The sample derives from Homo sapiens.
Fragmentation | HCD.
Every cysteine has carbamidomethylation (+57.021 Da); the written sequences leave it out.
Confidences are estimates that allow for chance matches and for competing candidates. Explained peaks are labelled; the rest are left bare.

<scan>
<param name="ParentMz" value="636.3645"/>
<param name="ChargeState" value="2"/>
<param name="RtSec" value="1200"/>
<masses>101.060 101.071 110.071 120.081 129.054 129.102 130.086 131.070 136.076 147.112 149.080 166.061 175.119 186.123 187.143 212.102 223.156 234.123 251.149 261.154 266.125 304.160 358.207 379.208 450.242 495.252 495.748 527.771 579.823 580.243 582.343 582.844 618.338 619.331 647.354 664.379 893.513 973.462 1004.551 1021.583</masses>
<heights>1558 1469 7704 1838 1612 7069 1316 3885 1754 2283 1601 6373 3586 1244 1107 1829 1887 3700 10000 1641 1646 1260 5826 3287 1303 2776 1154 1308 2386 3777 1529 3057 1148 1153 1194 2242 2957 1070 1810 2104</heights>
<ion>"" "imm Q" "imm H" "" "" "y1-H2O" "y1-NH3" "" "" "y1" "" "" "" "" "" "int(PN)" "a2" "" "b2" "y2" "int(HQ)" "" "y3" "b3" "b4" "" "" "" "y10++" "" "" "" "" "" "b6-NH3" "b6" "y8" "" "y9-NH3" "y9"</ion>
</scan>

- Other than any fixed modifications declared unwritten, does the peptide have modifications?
  No reportable modification.

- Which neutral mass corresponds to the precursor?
  1270.714 Da [(m/z − 1.00728) × 2].

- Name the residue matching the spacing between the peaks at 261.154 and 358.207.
  Delta = 97.053; match: proline (P) (residue mass 97.053).

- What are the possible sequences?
  1) IHQAITLHPNK: 99%

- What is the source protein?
  Chondroitin sulfate synthase 1 (CHSY1, Q86X52), residues 297 to 307.

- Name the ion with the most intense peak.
  The m/z 251.149 peak is b2, meaning the first 2 residues (IH), charge 1+.

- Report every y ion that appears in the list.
  y1, y2, y3, y8, y9 and y10.